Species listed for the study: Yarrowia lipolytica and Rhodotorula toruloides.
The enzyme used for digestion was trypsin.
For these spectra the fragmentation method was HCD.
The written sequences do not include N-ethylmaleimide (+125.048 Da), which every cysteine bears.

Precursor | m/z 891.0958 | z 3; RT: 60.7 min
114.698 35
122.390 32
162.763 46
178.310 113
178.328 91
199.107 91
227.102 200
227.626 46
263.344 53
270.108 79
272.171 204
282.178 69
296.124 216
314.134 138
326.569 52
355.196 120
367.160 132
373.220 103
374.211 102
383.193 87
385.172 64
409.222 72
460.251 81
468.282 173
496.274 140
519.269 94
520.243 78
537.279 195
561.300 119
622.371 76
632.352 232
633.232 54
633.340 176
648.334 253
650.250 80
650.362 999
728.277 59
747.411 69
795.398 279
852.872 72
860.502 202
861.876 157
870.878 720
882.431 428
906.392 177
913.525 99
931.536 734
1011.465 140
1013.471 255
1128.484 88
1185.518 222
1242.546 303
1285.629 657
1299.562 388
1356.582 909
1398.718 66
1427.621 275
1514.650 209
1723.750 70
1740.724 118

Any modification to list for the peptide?
No, there is none to report.

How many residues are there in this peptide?
27 residues long.

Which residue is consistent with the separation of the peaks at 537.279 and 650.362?
Measured gap 113.083 versus residue mass 113.084: a match to leucine or isoleucine (L/I).

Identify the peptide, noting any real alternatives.
- QLHSAIPIAPESAGGGGDMSFSTSTPR [confident, 99%]

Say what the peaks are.
  272.171 y2+
  373.220 y3+
  460.251 y4+
  561.300 y5+
  648.334 y6+
  795.398 y7+
  882.431 y8+
  1013.471 y9+
  1185.518 y11+
  1242.546 y12+
  1299.562 y13+
  1356.582 y14+
  1427.621 y15+
  1514.650 y16+
  870.878 y18++
  906.392 y19++
  1011.465 y21++
  537.279 b5+
  650.362 b6+
  747.411 b7+
  374.211 b7++
  860.502 b8+
  931.536 b9+
  861.876 y18-H2O++
  519.269 b5-H2O+
  632.352 b6-H2O+
  633.340 b6-NH3+
  913.525 b9-H2O+
  622.371 a6+
  199.107 int. TP
  227.102 int. PE
  296.124 int. PES-H2O
  314.134 int. PES
  385.172 int. APES
  409.222 int. LHSA
Apparently also in the isolation window: GPDILPATEGLEEGSPAK [z=2] - b3+ 270.108, b4+ 383.193, b5+ 496.274, y13+ 1285.629, y14+ 1398.718